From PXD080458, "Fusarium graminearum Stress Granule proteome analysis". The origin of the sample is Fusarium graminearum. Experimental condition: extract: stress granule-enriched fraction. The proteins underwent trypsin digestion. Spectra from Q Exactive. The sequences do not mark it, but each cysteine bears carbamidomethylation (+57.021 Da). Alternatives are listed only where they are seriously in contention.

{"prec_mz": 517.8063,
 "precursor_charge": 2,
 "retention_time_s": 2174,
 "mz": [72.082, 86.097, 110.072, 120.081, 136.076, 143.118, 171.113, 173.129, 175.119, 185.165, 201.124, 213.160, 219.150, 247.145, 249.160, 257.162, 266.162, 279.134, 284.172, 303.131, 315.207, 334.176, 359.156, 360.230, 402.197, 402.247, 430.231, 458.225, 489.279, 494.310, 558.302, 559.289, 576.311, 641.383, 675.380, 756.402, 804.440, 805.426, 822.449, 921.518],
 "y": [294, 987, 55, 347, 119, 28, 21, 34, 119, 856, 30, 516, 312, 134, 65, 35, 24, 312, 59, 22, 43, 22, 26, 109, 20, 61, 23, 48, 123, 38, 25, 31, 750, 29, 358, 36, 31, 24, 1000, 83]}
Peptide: IVFVSSGAVR
How sure: good
Also possible: none
Mods: none
Chemical formula: C47H79N13O13
Monoisotopic mass: 1033.5920 Da
Precursor error: +5.8 ppm
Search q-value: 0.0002
Assigned peaks:
72.082: imm(V)
86.097: imm(L/I)
120.081: imm(F)
143.118: internal AV-CO
171.113: internal AV
175.119: y1
185.165: a2
213.160: b2
219.150: internal VF-CO
247.145: internal VF
257.162: y2-NH3
303.131: internal SSGA
334.176: internal FVS
360.230: b3
402.247: y4
489.279: y5
558.302: y6-H2O
559.289: y6-NH3
576.311: y6
675.380: y7
804.440: y8-H2O
805.426: y8-NH3
822.449: y8
921.518: y9